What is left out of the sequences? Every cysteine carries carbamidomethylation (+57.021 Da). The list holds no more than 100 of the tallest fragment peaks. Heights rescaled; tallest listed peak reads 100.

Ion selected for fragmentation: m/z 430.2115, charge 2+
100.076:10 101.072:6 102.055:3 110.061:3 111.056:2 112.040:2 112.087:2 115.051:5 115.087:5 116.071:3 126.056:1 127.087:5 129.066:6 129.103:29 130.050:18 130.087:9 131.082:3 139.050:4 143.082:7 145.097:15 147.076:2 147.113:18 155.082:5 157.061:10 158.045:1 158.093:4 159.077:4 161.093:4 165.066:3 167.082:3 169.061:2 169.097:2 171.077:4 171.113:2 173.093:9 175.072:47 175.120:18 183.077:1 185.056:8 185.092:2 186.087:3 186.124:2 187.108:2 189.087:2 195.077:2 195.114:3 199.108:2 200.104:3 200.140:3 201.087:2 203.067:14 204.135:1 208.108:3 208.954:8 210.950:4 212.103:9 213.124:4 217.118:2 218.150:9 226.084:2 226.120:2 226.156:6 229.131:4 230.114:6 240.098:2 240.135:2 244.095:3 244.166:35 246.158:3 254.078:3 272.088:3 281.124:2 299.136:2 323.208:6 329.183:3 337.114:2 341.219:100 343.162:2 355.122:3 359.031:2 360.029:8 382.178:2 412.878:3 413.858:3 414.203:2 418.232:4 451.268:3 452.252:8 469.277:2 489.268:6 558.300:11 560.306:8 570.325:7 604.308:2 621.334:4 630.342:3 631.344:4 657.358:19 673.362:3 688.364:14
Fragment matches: y1 +K 147.11; y2 +P 244.17; y3 +P 341.22; y4 +Q 469.28; y5 +T 570.33; y6 +S 657.36; y6++ 329.18; b2 +DS 203.07; y1-H2O 129.10; y1-NH3 130.09; y2-H2O 226.16; y3-H2O 323.21; y4-H2O 451.27; y4-NH3 452.25; b2-H2O 185.06; b3-H2O 272.09; a2 175.07; internal ST-CO 161.09; internal ST-H2O 171.08; internal ST 189.09; internal PP 195.11; internal TQ-H2O 212.10; internal QP 226.12; internal TQ 230.11; imm(Q) 101.07
Matches:
  DSSTQPPK 99%
PTMs: none; Precursor mass error: +0.2 ppm; Explained intensity: 52%; Precursor neutral mass: 858.408 Da; Residues whose order the peaks leave open: D1-S2

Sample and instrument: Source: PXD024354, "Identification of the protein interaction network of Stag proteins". Organism of origin: Homo sapiens. Sample conditions: strain: HCT116 RAD21-mAID-mClover OsTIR1; material: chromatin-bound protein immunoprecipitate. Enzymatic digestion was performed using trypsin. MS/MS acquired on Q Exactive. Peaks come from MaxQuant's processed lists, in which most multiply charged fragments are given as 1+.